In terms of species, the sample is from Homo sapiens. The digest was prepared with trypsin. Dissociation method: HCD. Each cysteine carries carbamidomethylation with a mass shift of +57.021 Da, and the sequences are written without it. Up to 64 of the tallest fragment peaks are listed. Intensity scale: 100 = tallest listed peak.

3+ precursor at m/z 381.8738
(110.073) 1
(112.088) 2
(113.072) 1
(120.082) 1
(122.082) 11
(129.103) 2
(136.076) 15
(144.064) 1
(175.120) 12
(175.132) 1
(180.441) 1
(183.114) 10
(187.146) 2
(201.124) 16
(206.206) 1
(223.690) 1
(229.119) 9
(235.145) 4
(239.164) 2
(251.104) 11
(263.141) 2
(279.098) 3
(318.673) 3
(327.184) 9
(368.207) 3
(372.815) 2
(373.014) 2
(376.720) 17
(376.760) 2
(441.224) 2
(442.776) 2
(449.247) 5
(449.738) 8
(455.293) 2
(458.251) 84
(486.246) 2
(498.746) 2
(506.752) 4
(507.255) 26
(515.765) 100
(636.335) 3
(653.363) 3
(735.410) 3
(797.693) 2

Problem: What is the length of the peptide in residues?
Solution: Its length is 9 residues.

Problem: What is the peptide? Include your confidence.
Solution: LDYVNHARR
Assignment confidence: almost certain

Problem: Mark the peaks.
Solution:
- 110.073: immonium H
- 112.088: immonium R-NH3
- 136.076: immonium Y
- 175.120: y1
- 201.124: a2
- 229.119: b2
- 235.145: internal-YV-CO
- 251.104: internal-DY-CO
- 263.141: internal-YV
- 279.098: internal-DY
- 318.673: y5-NH3^2
- 327.184: y5^2
- 368.207: y6-NH3^2
- 376.720: y6^2
- 449.738: y7-NH3^2
- 458.251: y7^2
- 507.255: y8-NH3^2
- 515.765: y8^2
- 636.335: y5-NH3
- 653.363: y5
- 735.410: y6-NH3